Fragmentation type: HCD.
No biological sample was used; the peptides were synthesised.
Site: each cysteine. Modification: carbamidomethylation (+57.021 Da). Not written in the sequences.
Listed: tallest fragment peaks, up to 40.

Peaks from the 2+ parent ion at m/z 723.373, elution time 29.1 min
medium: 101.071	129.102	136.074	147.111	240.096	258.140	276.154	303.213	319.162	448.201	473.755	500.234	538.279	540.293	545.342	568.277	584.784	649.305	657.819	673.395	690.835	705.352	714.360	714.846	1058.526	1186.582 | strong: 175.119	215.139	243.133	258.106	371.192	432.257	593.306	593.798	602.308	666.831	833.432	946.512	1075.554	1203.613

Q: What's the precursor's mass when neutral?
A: Neutral mass: 1444.731 Da; formula: (m/z − 1.00728) × 2.

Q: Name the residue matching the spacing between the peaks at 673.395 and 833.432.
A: For a gap of 160.037, the match is cysteine (C) with carbamidomethylation, with residue mass 160.031.

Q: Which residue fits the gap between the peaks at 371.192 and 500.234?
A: Difference 129.042, in line with glutamate (E) (residue mass 129.043).

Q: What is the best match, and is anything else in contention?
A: LEQELCQLEKR - 0.99

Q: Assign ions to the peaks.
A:
833.432  y6+
946.512  y7+
593.798  y9-NH3++
1075.554  y8+
215.139  a2+
1203.613  y9+
593.306  y9-H2O++
243.133  b2+
371.192  b3+
602.308  y9++
175.119  y1+
258.106  internal EQ
432.257  y3+
666.831  y10++
303.213  y2+
673.395  y5+
101.071  immonium Q
500.234  b4+
545.342  y4+
657.819  y10-H2O++
1186.582  y9-NH3+
240.096  internal EQ-H2O
714.360  precursor-H2O++
473.755  y7++
1058.526  y8-NH3+
538.279  y8++